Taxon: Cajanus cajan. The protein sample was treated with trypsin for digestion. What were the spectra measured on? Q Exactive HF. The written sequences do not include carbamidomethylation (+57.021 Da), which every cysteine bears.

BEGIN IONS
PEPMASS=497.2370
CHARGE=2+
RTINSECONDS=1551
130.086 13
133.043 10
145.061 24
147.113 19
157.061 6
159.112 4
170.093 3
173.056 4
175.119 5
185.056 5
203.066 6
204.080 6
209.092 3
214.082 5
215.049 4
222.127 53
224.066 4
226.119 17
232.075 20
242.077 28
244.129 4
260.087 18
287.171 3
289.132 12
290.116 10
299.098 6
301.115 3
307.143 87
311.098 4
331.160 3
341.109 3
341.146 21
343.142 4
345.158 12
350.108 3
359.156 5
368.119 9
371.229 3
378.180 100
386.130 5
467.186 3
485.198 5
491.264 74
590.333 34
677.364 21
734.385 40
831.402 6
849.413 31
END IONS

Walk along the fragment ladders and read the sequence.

The precursor, m/z 497.2370 with charge state 2+, has neutral mass 992.459 Da.

From a start of water plus a proton (19.018), the y ions read from the C-terminal end:
y1 147.113: +128.095 = K
y2 307.143: +160.030 = C(+57.02)
y3 378.180: +71.037 = A
y4 491.264: +113.084 = L/I
y5 590.333: +99.069 = V
y6 677.364: +87.031 = S
y7 734.385: +57.021 = G
y8 849.413: +115.028 = D
Gap between the last y ion and the whole peptide (MH+): 144.05 = a gap, perhaps G + S

Starting from a proton (1.007), the b series reads from the N-terminus:
b2 145.061: +144.054 = a gap, perhaps G + S
b3 260.087: +115.026 = D

So far the sequence reads [gap 144.054]DGSVLACK, with masses in place of the unread parts. Read L as L or I.

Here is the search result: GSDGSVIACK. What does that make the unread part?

144.054 = GS (calculated 144.053)
Calculated mass 992.460 Da; observed 992.459 Da.

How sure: confident
What each peak is: y1-17 130.086; imm(C(cam)) 133.043; b2 145.061; y1 147.113; int. DG 173.056; int. SD-18 185.056; int. SD 203.066; int. AC-28 204.080; int. GSV-18 226.119; int. AC 232.075; b3-18 242.077; int. GSV 244.129; b3 260.087; y2-18 289.132; y2-17 290.116; b4-18 299.098; y2 307.143; int. IAC 345.158; int. DGSV 359.156; int. SVIA 371.229; y3 378.180; b5-18 386.130; b6-18 485.198; y4 491.264; y5 590.333; y6 677.364; y7 734.385; y8-18 831.402; y8 849.413